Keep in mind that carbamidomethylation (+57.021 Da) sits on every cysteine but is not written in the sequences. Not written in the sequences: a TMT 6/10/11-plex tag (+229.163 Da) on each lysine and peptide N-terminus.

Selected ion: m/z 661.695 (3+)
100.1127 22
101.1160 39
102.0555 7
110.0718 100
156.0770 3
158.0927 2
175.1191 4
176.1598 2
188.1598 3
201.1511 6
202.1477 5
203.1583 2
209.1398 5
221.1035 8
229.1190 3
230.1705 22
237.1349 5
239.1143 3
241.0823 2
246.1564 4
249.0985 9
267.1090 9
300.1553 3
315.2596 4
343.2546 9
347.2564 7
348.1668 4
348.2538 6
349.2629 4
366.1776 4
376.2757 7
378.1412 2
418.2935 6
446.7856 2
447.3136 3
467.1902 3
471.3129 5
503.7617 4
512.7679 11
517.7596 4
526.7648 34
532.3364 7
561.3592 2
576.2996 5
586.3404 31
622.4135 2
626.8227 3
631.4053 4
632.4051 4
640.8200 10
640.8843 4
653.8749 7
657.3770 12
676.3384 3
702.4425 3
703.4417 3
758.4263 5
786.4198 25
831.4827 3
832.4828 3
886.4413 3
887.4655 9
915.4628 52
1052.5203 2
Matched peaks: y1+ +K 376.2757, y2+ +A 447.3136, y3+ +N 561.3592, b1+ +L 343.2546, b2+ +Q 471.3129, b3+ +D 586.3404, b4+ +A 657.3770, b5+ +E 786.4198, b6+ +E 915.4628, b7+ +H 1052.5203, b7++ 526.7648, b8++ +V 576.2996, b9++ +E 640.8200, b10++ +A 676.3384, b7-H2O++ 517.7596, a1+ 315.2596, a5+ 758.4263, a6+ 887.4655, internal HV-CO 209.1398, internal VE 229.1190, internal HV 237.1349, internal EH-CO 239.1143, internal EH-H2O 249.0985, internal EH 267.1090, internal VEA 300.1553, internal EHV-H2O 348.1668, internal EHV 366.1776, internal AEEH 467.1902, E immonium 102.0555, H immonium 110.0718, cleaved tag 230.1705
Top candidate: LQDAEEHVEAANAK
Certainty: 75%
Neutral mass: 1982.063 Da

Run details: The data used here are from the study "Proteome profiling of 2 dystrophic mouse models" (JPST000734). The sample was obtained from Mus musculus. Experimental condition: strain: C57BL/6 background; material: tibialis anterior muscle; health: mixed: healthy and Duchenne muscular dystrophy models; time: 80 weeks of age; multiplexed genotypes: wild type, mdx, mdx52 (3 mice each); fraction: IEF fraction 40. Cleaved with trypsin. The fragmentation method was HCD, and the measurements were made on Q Exactive.